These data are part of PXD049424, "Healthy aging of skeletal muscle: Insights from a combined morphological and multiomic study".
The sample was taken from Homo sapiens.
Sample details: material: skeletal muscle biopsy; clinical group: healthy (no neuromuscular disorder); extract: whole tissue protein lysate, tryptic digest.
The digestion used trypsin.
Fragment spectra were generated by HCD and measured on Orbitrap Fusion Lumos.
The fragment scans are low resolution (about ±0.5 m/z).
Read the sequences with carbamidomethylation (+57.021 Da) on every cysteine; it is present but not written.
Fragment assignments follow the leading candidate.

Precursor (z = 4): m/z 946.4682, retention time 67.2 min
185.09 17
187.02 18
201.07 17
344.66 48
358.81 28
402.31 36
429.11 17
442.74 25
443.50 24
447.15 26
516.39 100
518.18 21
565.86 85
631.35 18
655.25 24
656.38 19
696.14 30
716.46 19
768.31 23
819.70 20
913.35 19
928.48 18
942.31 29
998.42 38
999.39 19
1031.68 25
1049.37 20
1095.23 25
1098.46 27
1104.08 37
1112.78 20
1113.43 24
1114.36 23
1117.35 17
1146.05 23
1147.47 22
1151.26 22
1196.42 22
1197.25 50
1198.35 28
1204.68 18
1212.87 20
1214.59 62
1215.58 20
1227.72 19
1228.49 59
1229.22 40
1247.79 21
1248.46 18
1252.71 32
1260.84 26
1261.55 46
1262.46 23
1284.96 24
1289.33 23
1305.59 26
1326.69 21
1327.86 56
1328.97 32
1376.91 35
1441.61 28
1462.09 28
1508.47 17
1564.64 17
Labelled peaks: b9++ 516.39, b10++ 565.86, y10 1214.59, b21++ 1228.49, y11 or b23++ 1327.86, y8 998.42, b19-H2O++ 1104.08, b7++ 402.31, b12++ 696.14, b6++ 358.81, y3 447.15, y21++ 1260.84, b9 1031.68, y5 655.25, b22++ 1284.96, b19++ or b10-NH3 1113.43, y6 768.31, y19++ 1146.05, y20++ or y10-H2O 1196.42, y22++ 1326.69, y4 518.18, y10 M+1 1215.58, b31+++ 1212.87, b6 716.46, y8 M+1 999.39, b11++ 631.35, y3-H2O 429.11, b27++ 1564.64, a2 or b3++ 185.09
Best hit: LVRPLHSVEVMETETARFETEISEDDIHANWK with an M+1 precursor - very likely
Elemental formula: C165H257N45O55S
Matched intensity: 51%
Cleavages seen: 15 of 31
Source protein: Titin (TTN, Q8WZ42)
Position in protein: 13036-13067
Taxon: Homo sapiens
Observed mass: 3781.844 Da (M+1 peak)
Residues the ladder does not order: L1-H6, V8-E9, E14-E21, S23-E24, N30-W31